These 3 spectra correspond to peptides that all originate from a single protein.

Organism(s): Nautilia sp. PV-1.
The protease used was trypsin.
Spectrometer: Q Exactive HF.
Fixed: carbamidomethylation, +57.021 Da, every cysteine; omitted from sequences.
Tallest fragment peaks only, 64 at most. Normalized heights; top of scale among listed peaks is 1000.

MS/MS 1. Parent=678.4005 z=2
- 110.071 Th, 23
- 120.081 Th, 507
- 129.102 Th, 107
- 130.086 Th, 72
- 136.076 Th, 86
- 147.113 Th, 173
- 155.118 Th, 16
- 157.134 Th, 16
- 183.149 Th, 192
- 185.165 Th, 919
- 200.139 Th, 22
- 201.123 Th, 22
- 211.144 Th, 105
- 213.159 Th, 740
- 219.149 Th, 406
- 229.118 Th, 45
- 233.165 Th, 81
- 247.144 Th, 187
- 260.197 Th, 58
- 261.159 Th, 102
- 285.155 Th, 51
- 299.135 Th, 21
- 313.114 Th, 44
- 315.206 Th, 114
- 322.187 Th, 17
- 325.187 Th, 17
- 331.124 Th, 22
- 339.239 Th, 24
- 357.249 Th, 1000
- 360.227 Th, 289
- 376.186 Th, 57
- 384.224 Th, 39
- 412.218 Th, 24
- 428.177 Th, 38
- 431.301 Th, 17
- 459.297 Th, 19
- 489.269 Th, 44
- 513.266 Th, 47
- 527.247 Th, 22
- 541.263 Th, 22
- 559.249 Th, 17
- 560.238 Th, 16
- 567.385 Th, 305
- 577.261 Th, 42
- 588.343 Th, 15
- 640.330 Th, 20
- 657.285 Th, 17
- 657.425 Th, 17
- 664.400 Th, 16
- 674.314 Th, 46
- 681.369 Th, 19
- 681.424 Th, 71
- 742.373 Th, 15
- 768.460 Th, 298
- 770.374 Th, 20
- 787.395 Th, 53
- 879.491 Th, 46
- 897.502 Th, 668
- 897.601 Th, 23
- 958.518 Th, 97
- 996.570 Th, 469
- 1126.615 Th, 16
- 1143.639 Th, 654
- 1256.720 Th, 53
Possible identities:
* VLFVESNPIPIK [near certain]
Peak labels:
120.081 Imm-F
129.102 y1-H2O
130.086 y1-NH3
147.113 y1
183.149 int. PI-CO
185.165 a2
201.123 int. VE-CO
211.144 int. PI
213.159 b2
219.149 int. FV-CO
229.118 int. VE
233.165 int. LF-CO
247.144 int. FV
260.197 y2
261.159 int. LF
299.135 int. SNP
313.114 int. ESN-H2O
325.187 int. NPI
331.124 int. ESN
339.239 y3-H2O
357.249 y3
360.227 b3
376.186 int. FVE
412.218 int. SNPI
428.177 int. ESNP
431.301 a4
459.297 b4
489.269 int. LFVE
567.385 y5
588.343 b5
664.400 y6-NH3
681.424 y6
768.460 y7
879.491 y8-H2O
897.502 y8
996.570 y9
1126.615 y10-NH3
1143.639 y10
1256.720 y11

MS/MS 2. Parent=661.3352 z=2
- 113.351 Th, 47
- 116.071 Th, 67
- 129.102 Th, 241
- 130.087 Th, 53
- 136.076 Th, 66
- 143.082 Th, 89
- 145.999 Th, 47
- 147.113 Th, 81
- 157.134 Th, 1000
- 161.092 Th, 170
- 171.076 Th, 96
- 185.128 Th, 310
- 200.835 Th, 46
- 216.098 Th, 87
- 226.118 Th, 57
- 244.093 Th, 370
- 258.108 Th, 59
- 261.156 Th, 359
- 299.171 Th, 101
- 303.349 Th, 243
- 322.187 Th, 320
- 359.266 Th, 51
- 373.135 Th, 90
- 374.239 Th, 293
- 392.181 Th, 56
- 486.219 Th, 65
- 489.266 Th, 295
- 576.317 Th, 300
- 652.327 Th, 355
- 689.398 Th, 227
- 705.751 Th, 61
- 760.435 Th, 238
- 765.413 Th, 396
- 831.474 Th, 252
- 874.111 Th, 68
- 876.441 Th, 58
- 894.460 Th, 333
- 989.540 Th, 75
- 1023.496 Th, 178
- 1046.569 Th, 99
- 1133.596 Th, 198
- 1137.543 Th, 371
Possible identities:
* AINEELYDINK [near certain]
Peak labels:
129.102 y1-H2O
130.087 y1-NH3
136.076 Imm-Y
147.113 y1
157.134 a2
185.128 b2
216.098 int. NE-CO
244.093 int. NE
261.156 y2
299.171 b3
373.135 int. NEE
374.239 y3
392.181 int. LYD
486.219 int. INEE
489.266 y4
652.327 y5
765.413 y6
876.441 y7-H2O
894.460 y7
1023.496 y8
1137.543 y9

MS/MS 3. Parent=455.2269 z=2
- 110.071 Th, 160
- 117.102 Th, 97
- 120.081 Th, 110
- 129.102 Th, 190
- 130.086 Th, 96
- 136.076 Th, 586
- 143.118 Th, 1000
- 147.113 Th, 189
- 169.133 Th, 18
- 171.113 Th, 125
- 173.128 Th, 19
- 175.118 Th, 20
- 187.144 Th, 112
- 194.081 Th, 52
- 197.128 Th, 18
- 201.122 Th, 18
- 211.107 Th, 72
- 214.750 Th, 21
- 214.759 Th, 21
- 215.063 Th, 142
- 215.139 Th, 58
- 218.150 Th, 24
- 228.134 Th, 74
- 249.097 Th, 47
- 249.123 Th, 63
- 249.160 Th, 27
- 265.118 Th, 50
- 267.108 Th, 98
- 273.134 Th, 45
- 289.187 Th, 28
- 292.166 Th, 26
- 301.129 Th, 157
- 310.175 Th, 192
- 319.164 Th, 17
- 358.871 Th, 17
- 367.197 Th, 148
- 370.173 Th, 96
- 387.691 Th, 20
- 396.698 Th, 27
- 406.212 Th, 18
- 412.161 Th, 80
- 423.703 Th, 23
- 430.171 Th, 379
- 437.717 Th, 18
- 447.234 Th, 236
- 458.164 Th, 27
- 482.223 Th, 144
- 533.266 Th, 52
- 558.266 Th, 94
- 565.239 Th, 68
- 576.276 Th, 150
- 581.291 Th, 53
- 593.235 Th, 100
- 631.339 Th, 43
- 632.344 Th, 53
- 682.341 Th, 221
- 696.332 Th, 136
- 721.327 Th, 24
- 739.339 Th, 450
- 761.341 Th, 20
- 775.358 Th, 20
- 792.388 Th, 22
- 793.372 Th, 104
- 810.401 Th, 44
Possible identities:
* GLYEHYK [near certain]
Peak labels:
110.071 Imm-H
129.102 y1-H2O
130.086 y1-NH3
136.076 Imm-Y
143.118 a2
147.113 y1
171.113 b2
249.097 int. EH-H2O
267.108 int. EH
273.134 int. HY-CO
292.166 y2-H2O
301.129 int. HY
310.175 y2
370.173 y5++
412.161 int. YEH-H2O
430.171 int. YEH
447.234 y3
558.266 y4-H2O
576.276 y4
593.235 int. YEHY
721.327 y5-H2O
739.339 y5

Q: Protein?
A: 4-hydroxy-tetrahydrodipicolinate synthase (dapA, B9L9Q7, Nautilia profundicola).

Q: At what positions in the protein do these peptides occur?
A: GLYEHYK (113-119), AINEELYDINK (229-239), VLFVESNPIPIK (240-251).

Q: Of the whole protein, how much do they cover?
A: The covered part amounts to 30 of 288 residues (10%).